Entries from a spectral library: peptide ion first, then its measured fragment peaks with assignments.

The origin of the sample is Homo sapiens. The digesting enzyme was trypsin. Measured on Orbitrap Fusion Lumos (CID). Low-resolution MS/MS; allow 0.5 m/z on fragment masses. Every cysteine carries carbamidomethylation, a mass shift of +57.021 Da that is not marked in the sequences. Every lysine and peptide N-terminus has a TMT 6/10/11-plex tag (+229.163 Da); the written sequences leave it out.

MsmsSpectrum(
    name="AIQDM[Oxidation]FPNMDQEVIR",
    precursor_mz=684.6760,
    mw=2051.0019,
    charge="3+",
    masses=[246.2,288.2,376.3,387.4,402.9,414.3,433.3,453.8,462.5,463.4,467.4,476.5,500.9,516.5,542.6,543.4,551.6,552.4,582.2,596.5,625.3,640.1,644.5,647.6,649.8,653.1,657.7,658.4,662.4,663.8,664.8,667.3,668.3,670.1,673.3,674.1,675.9,729.2,729.9,746.4,759.5,760.5,804.5,805.4,825.1,833.8,839.2,883.5,890.4,891.5,932.5,940.0,951.6,952.5,953.6,1004.6,1005.6,1024.5,1084.5,1085.5,1101.7,1102.6,1103.6,1123.6],
    heights=[32,69,35,32,228,55,47,42,96,43,31,118,38,47,111,59,999,76,112,45,208,64,36,183,99,53,136,49,67,192,33,31,129,50,99,804,49,106,36,43,97,49,228,150,32,153,38,214,73,33,40,163,357,300,40,37,31,41,36,53,191,267,44,65],
    label=["","","","y3","b5²⁺","","","","","","","b6²⁺","","y4","b3 or y9-H2O²⁺","","y9²⁺","","b8²⁺","","y10²⁺","","y5","b9²⁺","","","","","","","","","","","","","","","","","y6","y6 13C","b5","b5 13C","","b12²⁺","","","","","","","b6","","","y8","","","","","y9","","",""]
)
Certainty: secure, 99%

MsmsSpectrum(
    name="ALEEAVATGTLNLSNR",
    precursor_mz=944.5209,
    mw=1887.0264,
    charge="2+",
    masses=[301.3,376.2,414.4,489.4,515.3,543.4,577.9,603.4,630.4,644.4,666.5,672.4,715.5,739.5,742.6,743.5,744.4,776.6,814.6,817.5,829.7,831.5,835.7,841.8,842.6,873.5,874.5,885.1,900.1,909.6,911.7,912.6,913.6,916.6,922.7,923.6,926.6,927.7,929.5,935.7,975.5,996.7,1014.6,1028.7,1046.6,1128.7,1145.7,1154.6,1172.7,1216.7,1267.7,1327.8,1345.8,1399.8,1474.8,1512.9,1587.9,1658.9,1714.0,1730.0,1730.9,1731.9,1732.9,1733.9],
    heights=[111,124,138,144,97,425,62,133,67,103,73,579,90,69,70,725,75,58,161,128,58,64,69,82,788,151,361,113,134,75,101,112,602,82,283,111,325,104,66,511,453,110,291,59,999,73,477,72,113,678,120,73,462,101,340,106,338,108,91,197,216,106,107,98],
    label=["b1","y3","b2","y4","a3","b3","","y5","","a4","","b4","a5","","","b5","b5 13C","","a6","y7","","","","","b6","","y8","","","","","","b7","","","","","","","p-H2O²⁺","y9","b8-H2O","b8","y10-H2O","y10","y11-NH3","y11","b10-H2O","b10","y12","b11-H2O","y13-H2O","y13","b12","y14","b13","y15","","b15","","","","",""]
)
Certainty: secure, 99%